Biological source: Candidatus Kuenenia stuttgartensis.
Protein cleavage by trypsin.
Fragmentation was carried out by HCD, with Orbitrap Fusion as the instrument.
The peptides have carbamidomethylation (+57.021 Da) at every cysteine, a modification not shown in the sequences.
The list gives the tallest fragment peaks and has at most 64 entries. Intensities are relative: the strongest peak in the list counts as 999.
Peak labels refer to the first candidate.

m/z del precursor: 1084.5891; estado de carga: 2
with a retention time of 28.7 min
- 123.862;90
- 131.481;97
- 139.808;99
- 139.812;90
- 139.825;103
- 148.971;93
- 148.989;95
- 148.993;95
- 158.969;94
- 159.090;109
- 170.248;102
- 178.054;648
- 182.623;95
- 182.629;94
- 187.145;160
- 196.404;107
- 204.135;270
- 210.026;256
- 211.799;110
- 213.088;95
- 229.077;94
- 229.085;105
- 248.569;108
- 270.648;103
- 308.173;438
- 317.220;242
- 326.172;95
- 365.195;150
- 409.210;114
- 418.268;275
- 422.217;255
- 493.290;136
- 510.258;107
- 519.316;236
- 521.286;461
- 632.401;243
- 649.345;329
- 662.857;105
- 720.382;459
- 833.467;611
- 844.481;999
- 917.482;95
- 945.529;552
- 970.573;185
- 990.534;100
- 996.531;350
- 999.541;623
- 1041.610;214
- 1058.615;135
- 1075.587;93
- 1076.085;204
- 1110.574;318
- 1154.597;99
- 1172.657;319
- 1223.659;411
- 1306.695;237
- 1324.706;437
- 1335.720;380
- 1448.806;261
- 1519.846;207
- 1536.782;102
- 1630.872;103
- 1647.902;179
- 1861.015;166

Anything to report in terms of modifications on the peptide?
No modification to report.

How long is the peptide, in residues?
Length: 21 residues.

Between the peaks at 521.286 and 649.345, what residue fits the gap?
The two peaks differ by 128.059; this matches glutamine (Q), residue mass 128.059.

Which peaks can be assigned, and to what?
- 204.135: y2
- 213.088: internal-PD
- 308.173: b3
- 317.220: y3
- 326.172: internal-PDL
- 365.195: b4
- 418.268: y4
- 422.217: b5
- 493.290: a6
- 519.316: y5
- 521.286: b6
- 632.401: y6
- 649.345: b7
- 662.857: b13²⁺
- 720.382: b8
- 833.467: b9
- 844.481: y8
- 917.482: b18-H2O²⁺
- 945.529: y9
- 990.534: y19-H2O²⁺
- 996.531: b10
- 999.541: y19²⁺
- 1058.615: y10
- 1075.587: prec-H2O²⁺
- 1076.085: prec-NH3²⁺
- 1110.574: b11
- 1172.657: y11
- 1223.659: b12
- 1306.695: b13-H2O
- 1324.706: b13
- 1335.720: y12
- 1448.806: y13
- 1519.846: y14
- 1536.782: b15
- 1630.872: y15-NH3
- 1647.902: y15
- 1861.015: y18

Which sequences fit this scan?
VAHGGVQALYNITPDLTTLGK (0.99)

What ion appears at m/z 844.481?
m/z 844.481: y8, the last 8 residues (PDLTTLGK), charge 1+.

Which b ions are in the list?
b3, b4, b5, b6, b7, b8, b9, b10, b11, b12, b13 and b15.